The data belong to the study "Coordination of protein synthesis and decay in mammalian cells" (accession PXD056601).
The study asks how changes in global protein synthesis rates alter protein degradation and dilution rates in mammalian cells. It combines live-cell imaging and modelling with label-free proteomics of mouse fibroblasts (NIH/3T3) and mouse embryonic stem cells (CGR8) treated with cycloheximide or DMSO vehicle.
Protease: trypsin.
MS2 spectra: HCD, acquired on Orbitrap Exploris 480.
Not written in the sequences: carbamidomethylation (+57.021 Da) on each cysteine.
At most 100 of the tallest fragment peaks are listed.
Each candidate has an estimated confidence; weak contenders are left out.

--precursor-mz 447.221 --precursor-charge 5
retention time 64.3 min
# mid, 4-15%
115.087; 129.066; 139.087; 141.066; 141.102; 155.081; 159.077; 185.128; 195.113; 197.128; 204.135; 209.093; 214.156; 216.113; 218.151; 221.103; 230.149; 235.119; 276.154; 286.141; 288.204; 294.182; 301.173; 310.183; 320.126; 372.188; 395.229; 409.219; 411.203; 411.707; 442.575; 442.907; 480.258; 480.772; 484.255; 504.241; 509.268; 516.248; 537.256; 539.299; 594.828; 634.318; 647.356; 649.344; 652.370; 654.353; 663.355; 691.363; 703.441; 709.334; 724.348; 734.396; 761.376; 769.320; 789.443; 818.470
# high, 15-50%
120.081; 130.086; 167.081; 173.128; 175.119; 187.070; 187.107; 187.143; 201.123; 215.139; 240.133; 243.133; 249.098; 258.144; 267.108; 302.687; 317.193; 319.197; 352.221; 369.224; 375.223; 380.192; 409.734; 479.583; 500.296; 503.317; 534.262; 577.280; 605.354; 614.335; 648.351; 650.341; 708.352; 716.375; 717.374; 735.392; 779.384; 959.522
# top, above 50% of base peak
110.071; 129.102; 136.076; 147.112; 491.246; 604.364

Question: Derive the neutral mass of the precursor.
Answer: 2231.069 Da, i.e. (m/z − 1.00728) × 5.

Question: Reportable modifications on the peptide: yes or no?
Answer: None.

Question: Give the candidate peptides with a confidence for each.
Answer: NKEDQYEHLDAADVTKVEK
Estimated probability: 99%

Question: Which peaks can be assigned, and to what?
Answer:
- y(1) +K, 147.11
- y(2) +E, 276.15
- y(3) +V, 375.22
- y(4) +K, 503.32
- y(5) +T, 604.36
- y(5)^2+, 302.69
- y(6) +V, 703.44
- y(6)^2+, 352.22
- y(7) +D, 818.47
- y(7)^2+, 409.73
- y(9)^2+ +AA, 480.77
- y(11)^2+ +LD, 594.83
- y(12)^2+ +H, 663.36
- y(12)^3+, 442.58
- b(3) +NKE, 372.19
- y(1)-H2O, 129.10
- y(1)-NH3, 130.09
- y(2)-H2O, 258.14
- y(12)-H2O^2+, 654.35
- internal ADV, 286.14
- imm. H, 110.07
- imm. Y, 136.08
- y(12)^3+ iso1, 442.91
Likely interfering peptide: IEHPGLSIGDTAK, charge 3, m/z 446.58; its peaks: y(2) 218.15, b(2) 243.13, y(3) 319.20, b(3) 380.19, y(5) 491.25, y(7) 691.36